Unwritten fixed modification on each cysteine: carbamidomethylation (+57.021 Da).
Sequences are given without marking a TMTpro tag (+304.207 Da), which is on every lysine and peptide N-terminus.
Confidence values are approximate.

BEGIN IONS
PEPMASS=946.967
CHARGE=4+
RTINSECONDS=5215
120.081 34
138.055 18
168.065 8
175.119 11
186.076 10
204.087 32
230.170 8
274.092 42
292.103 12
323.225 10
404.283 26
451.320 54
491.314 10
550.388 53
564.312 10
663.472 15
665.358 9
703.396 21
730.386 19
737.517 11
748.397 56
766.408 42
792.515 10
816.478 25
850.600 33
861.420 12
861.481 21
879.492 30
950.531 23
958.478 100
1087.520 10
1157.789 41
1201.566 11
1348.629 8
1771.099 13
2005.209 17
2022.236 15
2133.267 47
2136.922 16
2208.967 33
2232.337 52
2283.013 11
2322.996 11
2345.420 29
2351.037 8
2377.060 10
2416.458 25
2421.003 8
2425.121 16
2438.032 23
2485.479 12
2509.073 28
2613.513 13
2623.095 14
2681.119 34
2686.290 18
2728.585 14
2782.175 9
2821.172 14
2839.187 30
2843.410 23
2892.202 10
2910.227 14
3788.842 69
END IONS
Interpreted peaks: [(451.320, "y1"), (550.388, "y2"), (663.472, "y3"), (792.515, "y4"), (404.283, "b1"), (491.314, "b2"), (703.396, "b4"), (816.478, "b5"), (120.081, "immonium F")]
ID: VSPDLCNEDGLTALHQCCIDNFEEIVK
Chance of being right: 90%
Modified residues: only the fixed ones; Elemental formula: C149[13C]14H260N38[15N]4O54S3; Calculated monoisotopic mass: 3783.8403 Da; Share of listed intensity explained: 17%

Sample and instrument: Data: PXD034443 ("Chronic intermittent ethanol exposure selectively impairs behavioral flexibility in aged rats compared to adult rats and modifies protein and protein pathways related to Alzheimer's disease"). Taxonomy: Rattus norvegicus. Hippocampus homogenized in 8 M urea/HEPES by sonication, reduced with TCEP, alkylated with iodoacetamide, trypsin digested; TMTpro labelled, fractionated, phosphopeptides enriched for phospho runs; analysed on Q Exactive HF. Experimental condition: material: hippocampus; time: young adult (8 weeks old at start); tmt mix: ethanol gavage and water gavage rats; fraction: 17. Enzyme used for proteolysis: trypsin. Measured on Q Exactive HF.